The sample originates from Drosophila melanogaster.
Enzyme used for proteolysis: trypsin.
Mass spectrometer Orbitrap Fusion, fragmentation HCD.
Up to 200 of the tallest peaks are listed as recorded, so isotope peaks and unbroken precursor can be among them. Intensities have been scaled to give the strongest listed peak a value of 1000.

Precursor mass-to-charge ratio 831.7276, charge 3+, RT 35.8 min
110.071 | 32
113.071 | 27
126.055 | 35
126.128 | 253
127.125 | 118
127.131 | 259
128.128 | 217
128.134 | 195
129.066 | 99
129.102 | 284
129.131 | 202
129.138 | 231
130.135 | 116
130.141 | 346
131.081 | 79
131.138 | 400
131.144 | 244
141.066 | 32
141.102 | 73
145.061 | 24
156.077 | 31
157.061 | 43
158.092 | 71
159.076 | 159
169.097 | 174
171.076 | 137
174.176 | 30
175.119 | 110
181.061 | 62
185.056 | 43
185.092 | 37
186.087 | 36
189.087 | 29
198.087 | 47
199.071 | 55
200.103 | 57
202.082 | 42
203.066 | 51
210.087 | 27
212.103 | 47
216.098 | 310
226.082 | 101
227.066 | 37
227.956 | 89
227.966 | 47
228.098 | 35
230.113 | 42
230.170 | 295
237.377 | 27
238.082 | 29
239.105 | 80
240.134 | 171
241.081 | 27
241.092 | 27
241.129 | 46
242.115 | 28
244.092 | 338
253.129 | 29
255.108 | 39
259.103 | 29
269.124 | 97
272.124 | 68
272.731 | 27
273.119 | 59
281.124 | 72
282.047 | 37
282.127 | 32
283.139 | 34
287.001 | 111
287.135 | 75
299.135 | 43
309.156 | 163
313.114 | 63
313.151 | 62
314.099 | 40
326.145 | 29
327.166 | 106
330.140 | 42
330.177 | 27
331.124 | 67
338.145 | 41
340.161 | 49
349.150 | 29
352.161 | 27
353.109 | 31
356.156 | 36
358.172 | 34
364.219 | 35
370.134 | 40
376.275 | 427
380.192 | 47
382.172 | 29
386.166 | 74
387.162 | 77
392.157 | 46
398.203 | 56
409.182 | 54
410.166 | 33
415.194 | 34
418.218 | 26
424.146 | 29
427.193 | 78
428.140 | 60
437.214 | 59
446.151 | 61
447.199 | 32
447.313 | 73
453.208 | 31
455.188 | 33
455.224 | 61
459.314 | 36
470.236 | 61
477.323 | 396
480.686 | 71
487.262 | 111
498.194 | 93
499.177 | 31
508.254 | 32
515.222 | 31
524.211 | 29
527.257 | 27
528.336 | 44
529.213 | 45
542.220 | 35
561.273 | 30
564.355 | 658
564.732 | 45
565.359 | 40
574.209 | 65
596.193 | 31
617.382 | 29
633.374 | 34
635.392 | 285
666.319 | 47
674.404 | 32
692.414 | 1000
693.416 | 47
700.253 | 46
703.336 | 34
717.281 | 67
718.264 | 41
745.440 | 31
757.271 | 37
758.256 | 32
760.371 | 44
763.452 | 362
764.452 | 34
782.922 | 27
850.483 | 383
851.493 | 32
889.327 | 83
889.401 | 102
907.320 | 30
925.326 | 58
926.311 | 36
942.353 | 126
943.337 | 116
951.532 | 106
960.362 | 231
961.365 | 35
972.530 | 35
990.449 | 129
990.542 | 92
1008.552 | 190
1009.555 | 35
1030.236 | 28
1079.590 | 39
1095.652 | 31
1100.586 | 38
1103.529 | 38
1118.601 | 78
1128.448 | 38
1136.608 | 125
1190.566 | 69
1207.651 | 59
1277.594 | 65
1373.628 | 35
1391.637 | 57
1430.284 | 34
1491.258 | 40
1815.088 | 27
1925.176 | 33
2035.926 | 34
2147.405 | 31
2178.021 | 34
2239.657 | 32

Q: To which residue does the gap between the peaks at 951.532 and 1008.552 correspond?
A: Gap 57.020: glycine (G), residue mass 57.021.

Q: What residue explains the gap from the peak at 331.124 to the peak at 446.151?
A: gap=115.027; residue=aspartate (D); residue mass=115.027

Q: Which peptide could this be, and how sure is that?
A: NESDQGSGNAPAASAGAGTSAGASTK(+229.16) (confidence 0.99)

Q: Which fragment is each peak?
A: reporter 126.13, reporter 127.13, reporter 127.13, reporter 128.13, reporter 128.13, AG internal 129.07, reporter 129.13, reporter 129.14, reporter 130.14, reporter 130.14, AS-CO internal 131.08, reporter 131.14, reporter 131.14, AS-H2O internal 141.07, AP-CO internal 141.10, GS internal 145.06, QG-CO internal 158.09, AS internal 159.08, AP internal 169.10, TS-H2O internal 171.08, SD-H2O internal 185.06, QG internal 186.09, TS internal 189.09, AGA internal 200.10, GSG internal 202.08, SD internal 203.07, AAS-H2O internal 212.10, a2 216.10, b2-H2O 226.08, b2-NH3 227.07, AAS internal 230.11, tag ion 230.17, APA internal 240.13, SGN-H2O internal 241.09, b2 244.09, QGS-H2O internal 255.11, SGN internal 259.10, QGS internal 273.12, NAP internal 283.14, ASAG internal 287.14, b3-H2O 313.11, b3-NH3 314.10, PAAS internal 327.17, QGSG internal 330.14, b3 331.12, GNAP internal 340.16, y1 376.28, PAASA internal 398.20, b4-H2O 428.14, b4 446.15, PAASAG internal 455.22, y2-H2O 459.31, y2 477.32, y3 564.36, y3+i 565.36, b5 574.21, y4-H2O 617.38, y4 635.39, y5-H2O 674.40, y5 692.41, y5+i 693.42, b7-H2O 700.25, b7 718.26, y6-H2O 745.44, b8-H2O 757.27, b8-NH3 758.26, y6 763.45, y6+i 764.45, y7 850.48, y7+i 851.49, b9 889.33, b10-H2O 942.35, b10-NH3 943.34, y8 951.53, b10 960.36, b10+i 961.37, y9-H2O 990.54, y9 1008.55, y9+i 1009.56, y10 1079.59, y11-H2O 1118.60, b12 1128.45, y11 1136.61, y12 1207.65